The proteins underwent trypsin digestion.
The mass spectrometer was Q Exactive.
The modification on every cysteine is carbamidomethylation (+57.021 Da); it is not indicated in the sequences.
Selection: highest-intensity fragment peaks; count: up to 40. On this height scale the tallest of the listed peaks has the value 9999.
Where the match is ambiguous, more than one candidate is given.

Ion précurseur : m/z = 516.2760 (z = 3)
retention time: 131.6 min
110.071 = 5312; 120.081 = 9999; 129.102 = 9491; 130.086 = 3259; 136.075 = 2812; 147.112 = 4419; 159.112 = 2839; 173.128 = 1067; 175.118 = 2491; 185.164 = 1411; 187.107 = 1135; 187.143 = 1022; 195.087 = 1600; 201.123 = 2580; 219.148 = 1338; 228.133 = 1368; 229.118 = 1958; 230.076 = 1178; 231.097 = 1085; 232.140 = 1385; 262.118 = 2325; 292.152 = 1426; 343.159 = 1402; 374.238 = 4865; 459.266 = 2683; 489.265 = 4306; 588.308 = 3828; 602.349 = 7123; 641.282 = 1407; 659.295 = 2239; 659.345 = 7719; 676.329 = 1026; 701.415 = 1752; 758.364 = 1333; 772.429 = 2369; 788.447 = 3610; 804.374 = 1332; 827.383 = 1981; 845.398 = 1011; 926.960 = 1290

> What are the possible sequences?
FNIATEVIAENLGR
Confidence in the match: probable
Runners-up: nothing close

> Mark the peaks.
175.118 y1; 232.140 y2; 459.266 y4; 588.308 y5; 659.345 y6; 772.429 y7; 262.118 b2; 676.329 b6; 659.295 b6-NH3; 758.364 b7-NH3; 120.081 F immonium
Looks chimeric with: VFGHSMVSVLDGGLK/3 at m/z 515.94, with 147.112 y1; 374.238 y4; 489.265 y5; 602.349 y6; 701.415 y7; 788.447 y8; 845.398 b8